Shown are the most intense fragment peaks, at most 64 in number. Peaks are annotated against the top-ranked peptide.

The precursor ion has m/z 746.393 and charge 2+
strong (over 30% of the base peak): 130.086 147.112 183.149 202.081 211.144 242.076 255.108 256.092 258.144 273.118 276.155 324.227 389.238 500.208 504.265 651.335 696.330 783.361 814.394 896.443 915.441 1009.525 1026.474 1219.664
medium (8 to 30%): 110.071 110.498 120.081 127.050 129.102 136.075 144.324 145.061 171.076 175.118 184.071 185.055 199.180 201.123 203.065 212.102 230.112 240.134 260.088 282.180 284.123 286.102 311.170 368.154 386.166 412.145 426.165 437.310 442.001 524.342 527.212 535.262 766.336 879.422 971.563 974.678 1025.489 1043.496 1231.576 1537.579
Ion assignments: 386.17 y_3+ | 500.21 y_4+ | 696.33 y_6+ | 783.36 y_7+ | 896.44 y_8+ | 1009.53 y_9+ | 1219.66 y_11+ | 202.08 b_2+ | 273.12 b_3+ | 368.15 y_3-H2O+ | 766.34 y_7-NH3+ | 879.42 y_8-NH3+ | 184.07 b_2-H2O+ | 185.06 b_2-NH3+ | 255.11 b_3-H2O+ | 256.09 b_3-NH3+ | 282.18 int. APL | 311.17 int. PVN | 324.23 int. PLI | 437.31 int. PLII | 524.34 int. PLIIS | 110.07 Imm-H
Proposed peptide: NSAPLIISPVNHTE
Confidence: likely
Runners-up: NSAPLILSPVNHTE, long shot
The I/L forms fit the peaks equally well.

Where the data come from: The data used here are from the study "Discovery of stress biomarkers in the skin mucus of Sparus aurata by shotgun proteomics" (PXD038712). Species sampled: Sparus aurata. Sample conditions: material: skin mucus; treatment: hypoxia. The proteins were cleaved with trypsin. Instrument of acquisition: Q Exactive.